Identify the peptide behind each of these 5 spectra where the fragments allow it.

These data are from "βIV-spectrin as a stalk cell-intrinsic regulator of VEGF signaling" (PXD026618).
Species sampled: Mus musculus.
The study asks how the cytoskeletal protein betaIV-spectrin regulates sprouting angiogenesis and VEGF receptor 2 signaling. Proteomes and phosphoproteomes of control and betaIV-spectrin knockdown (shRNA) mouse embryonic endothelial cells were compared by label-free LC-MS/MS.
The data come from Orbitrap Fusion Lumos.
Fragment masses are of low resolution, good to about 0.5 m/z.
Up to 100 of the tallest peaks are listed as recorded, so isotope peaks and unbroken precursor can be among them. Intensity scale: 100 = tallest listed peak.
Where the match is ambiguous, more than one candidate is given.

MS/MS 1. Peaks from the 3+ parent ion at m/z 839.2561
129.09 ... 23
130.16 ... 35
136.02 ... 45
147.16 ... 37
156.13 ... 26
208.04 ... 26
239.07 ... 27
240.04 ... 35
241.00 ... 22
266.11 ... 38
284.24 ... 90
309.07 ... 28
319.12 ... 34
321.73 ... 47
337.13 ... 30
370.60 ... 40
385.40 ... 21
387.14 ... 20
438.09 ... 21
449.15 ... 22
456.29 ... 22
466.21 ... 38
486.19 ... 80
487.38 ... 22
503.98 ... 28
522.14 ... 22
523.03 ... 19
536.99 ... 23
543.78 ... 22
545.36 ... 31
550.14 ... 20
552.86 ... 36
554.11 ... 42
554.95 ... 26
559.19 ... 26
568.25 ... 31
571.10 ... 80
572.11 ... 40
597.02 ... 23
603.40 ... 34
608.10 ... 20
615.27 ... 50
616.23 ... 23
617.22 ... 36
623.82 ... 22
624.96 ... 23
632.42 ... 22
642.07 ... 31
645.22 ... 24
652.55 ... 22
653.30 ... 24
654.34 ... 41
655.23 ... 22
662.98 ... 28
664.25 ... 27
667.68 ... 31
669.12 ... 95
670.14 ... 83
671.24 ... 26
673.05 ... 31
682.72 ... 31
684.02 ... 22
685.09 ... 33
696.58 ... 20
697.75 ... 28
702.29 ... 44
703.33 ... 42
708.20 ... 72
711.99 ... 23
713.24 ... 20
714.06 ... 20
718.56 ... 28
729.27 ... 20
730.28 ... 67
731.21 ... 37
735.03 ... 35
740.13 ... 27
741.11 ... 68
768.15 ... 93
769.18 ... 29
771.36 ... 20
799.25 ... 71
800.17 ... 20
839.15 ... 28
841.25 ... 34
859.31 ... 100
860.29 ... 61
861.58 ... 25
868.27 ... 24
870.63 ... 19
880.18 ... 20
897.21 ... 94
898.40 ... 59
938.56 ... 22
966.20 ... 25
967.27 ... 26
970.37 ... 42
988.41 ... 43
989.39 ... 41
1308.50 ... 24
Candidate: none found

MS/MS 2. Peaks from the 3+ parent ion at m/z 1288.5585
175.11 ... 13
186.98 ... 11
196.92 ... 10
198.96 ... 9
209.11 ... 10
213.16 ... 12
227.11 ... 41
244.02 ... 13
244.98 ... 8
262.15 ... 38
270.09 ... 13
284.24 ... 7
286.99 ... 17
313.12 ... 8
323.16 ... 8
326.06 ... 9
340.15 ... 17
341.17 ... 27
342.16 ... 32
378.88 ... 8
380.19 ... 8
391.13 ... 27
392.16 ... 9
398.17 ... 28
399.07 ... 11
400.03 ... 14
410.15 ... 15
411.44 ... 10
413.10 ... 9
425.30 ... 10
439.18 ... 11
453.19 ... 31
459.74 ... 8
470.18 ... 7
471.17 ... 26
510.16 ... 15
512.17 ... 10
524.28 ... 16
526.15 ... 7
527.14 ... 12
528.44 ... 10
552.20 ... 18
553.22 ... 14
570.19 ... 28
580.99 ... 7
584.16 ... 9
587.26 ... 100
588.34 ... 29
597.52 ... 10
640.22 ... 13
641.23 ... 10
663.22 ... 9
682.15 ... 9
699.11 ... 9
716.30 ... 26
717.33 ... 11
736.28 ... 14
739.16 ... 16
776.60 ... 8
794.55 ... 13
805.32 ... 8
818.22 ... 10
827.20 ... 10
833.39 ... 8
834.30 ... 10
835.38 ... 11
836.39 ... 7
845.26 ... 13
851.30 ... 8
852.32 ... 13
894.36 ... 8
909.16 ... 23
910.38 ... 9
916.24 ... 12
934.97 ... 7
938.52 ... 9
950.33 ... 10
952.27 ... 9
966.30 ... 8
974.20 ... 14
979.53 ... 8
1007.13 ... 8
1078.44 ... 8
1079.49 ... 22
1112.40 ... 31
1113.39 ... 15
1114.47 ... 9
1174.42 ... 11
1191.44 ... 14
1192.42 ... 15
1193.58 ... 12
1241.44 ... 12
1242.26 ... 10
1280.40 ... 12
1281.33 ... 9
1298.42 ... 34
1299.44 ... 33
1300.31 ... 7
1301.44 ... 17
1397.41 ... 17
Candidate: unassigned

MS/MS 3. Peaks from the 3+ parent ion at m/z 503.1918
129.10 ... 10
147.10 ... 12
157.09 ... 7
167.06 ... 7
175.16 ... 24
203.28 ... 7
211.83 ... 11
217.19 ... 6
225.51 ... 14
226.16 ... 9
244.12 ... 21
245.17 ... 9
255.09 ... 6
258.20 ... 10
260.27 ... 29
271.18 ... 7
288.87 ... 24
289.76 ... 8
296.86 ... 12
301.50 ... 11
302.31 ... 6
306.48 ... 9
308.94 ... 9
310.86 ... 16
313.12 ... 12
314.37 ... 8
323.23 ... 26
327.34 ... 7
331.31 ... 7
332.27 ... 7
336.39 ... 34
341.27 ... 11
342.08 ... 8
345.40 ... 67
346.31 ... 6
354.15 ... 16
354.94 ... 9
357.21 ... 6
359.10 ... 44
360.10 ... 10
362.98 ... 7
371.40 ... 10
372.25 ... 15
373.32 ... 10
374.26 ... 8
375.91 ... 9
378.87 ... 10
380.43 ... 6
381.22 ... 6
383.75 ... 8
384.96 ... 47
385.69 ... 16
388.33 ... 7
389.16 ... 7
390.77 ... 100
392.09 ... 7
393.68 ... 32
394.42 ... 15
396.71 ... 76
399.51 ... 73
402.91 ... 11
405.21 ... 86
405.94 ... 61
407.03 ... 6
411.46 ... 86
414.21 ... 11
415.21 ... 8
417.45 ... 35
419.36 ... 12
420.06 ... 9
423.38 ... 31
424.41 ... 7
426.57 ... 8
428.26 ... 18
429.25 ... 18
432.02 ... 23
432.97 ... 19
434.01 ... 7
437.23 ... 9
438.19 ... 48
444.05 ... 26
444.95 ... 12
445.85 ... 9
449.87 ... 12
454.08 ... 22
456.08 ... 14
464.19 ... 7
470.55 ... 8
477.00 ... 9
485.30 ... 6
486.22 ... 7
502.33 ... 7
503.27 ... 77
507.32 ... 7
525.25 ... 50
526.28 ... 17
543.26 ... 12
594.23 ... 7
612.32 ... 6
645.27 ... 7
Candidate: RRHS(ph)TS(ph)PS(ph)PSR (tentative); else RRHS(ph)T(ph)S(ph)PSPSR (tentative); else RRHST(ph)S(ph)PS(ph)PSR (speculative)
The doubt is over which residue is modified.
Explained peaks, taking the likeliest candidate: 175.16 (y(1) +R); 359.10 (y(3) +PS); 399.51 (y(9)+++); 313.12 (b(2) +RR); 428.26 (y(4)-H3PO4); 260.27 (b(4)-H3PO4++); 310.86 (b(5)-H3PO4++); 394.42 (b(6)-H3PO4++); 129.10 (a(1)); 360.10 (y(3) iso1)

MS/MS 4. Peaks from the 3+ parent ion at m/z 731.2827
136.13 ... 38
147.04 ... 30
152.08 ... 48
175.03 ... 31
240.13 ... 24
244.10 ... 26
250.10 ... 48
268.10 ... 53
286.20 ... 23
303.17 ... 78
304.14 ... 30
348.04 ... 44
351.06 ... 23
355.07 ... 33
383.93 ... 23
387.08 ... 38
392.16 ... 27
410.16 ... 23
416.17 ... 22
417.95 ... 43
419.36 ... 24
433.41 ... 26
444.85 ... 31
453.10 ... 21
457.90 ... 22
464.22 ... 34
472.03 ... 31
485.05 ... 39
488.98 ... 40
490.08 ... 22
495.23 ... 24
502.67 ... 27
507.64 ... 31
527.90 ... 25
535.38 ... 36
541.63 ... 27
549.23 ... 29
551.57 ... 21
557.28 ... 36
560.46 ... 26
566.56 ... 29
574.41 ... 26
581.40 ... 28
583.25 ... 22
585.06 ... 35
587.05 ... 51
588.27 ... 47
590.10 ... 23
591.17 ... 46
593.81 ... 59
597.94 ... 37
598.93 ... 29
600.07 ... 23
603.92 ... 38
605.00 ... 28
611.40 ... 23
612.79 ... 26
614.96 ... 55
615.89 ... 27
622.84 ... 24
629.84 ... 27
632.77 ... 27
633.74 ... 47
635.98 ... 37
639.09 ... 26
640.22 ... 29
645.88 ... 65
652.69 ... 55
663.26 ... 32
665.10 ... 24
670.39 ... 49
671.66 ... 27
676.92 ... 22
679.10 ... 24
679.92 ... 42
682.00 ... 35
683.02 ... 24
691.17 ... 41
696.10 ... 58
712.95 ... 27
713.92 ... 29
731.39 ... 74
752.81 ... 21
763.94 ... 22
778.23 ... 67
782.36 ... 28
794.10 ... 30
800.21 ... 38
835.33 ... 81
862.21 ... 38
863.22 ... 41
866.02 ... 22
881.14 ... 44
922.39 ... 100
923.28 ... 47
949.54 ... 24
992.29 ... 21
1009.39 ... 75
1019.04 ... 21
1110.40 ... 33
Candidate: QRSDDES(ph)PSTSSGSSDADQR (tentative); else QRS(ph)DDESPSTSSGSSDADQR (speculative); else QRSDDESPS(ph)TSSGSSDADQR (speculative)
The doubt is over which residue is modified.
Explained peaks, taking the likeliest candidate: 175.03 (y(1) +R); 303.17 (y(2) +Q); 488.98 (y(4) +AD); 691.17 (y(6) +SD); 778.23 (y(7) +S); 835.33 (y(8) +G); 922.39 (y(9) +S); 1110.40 (y(11) +TS); 244.10 (b(4)++); 541.63 (b(9)++); 635.98 (b(11)++ +TS); 679.10 (b(12)++ +S); 286.20 (y(2)-NH3); 583.25 (b(10)-H2O++); 1009.39 (y(10) or b(19)++); 923.28 (y(9) iso1)

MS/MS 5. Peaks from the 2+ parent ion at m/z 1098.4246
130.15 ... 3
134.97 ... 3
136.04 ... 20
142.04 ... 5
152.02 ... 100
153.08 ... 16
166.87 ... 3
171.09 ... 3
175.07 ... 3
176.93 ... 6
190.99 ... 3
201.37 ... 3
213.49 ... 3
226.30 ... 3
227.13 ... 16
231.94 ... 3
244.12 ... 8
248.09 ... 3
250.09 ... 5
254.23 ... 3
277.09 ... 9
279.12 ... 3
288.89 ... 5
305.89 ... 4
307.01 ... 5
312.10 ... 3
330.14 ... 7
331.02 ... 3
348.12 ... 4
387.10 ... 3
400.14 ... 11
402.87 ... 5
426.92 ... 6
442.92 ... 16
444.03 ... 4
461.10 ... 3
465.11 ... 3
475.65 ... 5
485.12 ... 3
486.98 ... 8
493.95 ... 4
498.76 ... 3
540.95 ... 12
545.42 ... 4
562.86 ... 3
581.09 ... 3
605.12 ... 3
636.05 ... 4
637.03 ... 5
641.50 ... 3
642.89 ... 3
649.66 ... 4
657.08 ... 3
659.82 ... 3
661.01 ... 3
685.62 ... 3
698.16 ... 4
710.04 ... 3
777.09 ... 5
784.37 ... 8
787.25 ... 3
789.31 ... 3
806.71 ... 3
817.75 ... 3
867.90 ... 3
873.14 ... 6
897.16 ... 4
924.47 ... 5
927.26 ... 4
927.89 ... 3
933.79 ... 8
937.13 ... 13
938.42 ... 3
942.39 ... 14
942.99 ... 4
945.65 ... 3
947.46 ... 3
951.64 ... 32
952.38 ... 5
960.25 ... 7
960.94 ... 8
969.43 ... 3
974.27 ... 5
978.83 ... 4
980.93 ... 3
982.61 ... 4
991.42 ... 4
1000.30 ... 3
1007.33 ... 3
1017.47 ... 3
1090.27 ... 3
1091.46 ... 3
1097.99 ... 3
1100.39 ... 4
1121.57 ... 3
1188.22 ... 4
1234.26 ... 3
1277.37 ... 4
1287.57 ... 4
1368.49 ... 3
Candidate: SRSS(ph)SVGS(ph)S(ph)SSYPISSAGPR (speculative); else SRSSS(ph)VGS(ph)S(ph)SSYPISSAGPR (speculative); else SRSS(ph)S(ph)VGSS(ph)SSYPISSAGPR (speculative); else SRSS(ph)SVGS(ph)SS(ph)SYPISSAGPR (speculative)
The doubt is over which residue is modified.
Explained peaks, taking the likeliest candidate: 175.07 (y(1) +R); 784.37 (y(8)); 947.46 (y(9) +Y); 1121.57 (y(11) +SS); 244.12 (b(2) +SR); 312.10 (y(3)-NH3); 1017.47 (y(10)-NH3); 227.13 (b(2)-NH3); 400.14 (y(4) or b(4)-H3PO4); 136.04 (Imm-Y)